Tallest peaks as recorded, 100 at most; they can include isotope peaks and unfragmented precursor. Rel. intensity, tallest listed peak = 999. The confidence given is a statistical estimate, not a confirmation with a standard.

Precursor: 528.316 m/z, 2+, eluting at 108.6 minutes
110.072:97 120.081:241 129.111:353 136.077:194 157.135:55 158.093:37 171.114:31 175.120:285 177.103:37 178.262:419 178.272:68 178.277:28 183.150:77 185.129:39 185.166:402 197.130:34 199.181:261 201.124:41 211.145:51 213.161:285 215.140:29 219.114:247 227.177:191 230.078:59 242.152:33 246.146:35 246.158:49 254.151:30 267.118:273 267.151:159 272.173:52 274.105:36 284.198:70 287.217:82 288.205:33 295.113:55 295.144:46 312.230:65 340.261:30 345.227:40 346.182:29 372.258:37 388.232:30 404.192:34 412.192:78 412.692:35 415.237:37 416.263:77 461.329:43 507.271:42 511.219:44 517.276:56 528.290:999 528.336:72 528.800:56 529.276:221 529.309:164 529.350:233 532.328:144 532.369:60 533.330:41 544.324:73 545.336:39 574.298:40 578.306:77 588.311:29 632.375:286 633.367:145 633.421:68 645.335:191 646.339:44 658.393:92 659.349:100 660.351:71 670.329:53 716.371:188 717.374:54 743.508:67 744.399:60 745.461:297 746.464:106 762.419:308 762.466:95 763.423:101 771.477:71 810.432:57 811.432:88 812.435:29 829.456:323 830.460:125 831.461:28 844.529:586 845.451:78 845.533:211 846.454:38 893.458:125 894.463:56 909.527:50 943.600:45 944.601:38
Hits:
  LILAGALGGDR - high, 99%
Mods: none | Molecular formula: C46H82N14O14 | Theoretical neutral mass: 1054.6135 Da | Intensity explained: 16% | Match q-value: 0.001 | Protein: Thiamine diphosphokinase (RHE_CH04030, Q2K312) | Residues: 96-106 | Organism: Rhizobium etli | Neutral mass: 1054.617 Da
Peak labels: y9 829.46 | y1 175.12 | a2 199.18 | y7 645.34 | b2 227.18 | y8 716.37 | y9 13C 830.46 | y5 517.28 | y8 13C 717.37 | y7 13C 646.34 | y1-NH3 158.09 | y9++ 415.24 | y4 404.19 | b3 340.26 | y6 588.31 | y9 13C2 831.46

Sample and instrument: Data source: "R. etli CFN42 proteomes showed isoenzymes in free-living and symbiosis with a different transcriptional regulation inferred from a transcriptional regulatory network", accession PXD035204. Biological source: Rhizobium etli CFN 42. Sample details: strain: CFN42; material: bacteroids from root nodules; setting: symbiosis with Phaseolus vulgaris; time: 18 days post-inoculation. Enzymatic digestion was performed using trypsin. MS/MS on LTQ, fragmentation by HCD.